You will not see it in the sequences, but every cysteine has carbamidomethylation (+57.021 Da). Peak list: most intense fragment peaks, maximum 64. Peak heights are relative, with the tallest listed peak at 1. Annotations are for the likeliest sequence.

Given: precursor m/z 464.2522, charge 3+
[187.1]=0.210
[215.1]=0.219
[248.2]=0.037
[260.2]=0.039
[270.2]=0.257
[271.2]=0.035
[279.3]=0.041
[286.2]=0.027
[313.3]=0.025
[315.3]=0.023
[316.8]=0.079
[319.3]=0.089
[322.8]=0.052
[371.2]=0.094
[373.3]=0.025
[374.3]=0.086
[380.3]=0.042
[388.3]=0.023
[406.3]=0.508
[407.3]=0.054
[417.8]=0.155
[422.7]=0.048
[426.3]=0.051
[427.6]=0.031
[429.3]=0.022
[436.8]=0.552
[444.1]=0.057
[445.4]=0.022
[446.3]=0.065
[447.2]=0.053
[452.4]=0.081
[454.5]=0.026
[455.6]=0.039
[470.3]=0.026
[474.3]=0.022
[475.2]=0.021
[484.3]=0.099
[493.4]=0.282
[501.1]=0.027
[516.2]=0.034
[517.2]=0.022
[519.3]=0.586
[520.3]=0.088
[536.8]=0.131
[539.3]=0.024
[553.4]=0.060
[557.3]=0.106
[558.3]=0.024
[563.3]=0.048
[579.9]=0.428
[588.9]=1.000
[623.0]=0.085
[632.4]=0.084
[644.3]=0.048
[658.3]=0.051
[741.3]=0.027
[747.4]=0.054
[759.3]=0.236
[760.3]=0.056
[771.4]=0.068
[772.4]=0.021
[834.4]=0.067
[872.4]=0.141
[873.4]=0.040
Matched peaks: y2 +TK at 248.2, y3 +A at 319.3, y4 +S at 406.3, y5 +I at 519.3, y6 +L at 632.4, y7 +D at 747.4, y7++ at 374.3, y8 +S at 834.4, y8++ at 417.8, y9++ +L at 474.3, y11++ +SA at 553.4, y12++ +A at 588.9, b2 +DV at 215.1, b3 +A at 286.2, b4 +S at 373.3, b5 +A at 444.1, b6 +L at 557.3, b7 +S at 644.3, b8 +D at 759.3, b9 +L at 872.4, b9++ at 436.8, b10++ +I at 493.4, b11++ +S at 536.8, b13++ +AT at 623.0, y12-H2O++ at 579.9, b6-H2O at 539.3, b8-H2O at 741.3, b8-H2O++ at 371.2, b10-H2O++ at 484.3, a2 at 187.1, y4 M+1 at 407.3, y5 M+1 at 520.3, b6 M+1 at 558.3, b8 M+1 at 760.3, b9 M+1 at 873.4
Proposed peptide: DVASALSDLISATK [0.99]
Elemental formula: C59H103N15O23
Calculated monoisotopic mass: 1389.7351 Da
Mass error: -0.3 ppm
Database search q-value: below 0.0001
Measured neutral mass: 1389.735 Da

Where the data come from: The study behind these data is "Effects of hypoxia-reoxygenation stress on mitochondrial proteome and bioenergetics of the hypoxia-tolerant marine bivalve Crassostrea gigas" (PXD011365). The sample analysed here came from Magallana gigas. Conditions of this sample: material: gill mitochondria; extract: phosphoprotein-enriched mitochondrial proteins. Peptides were generated by digestion with trypsin. MS2 resolution: low (0.5 m/z tolerance).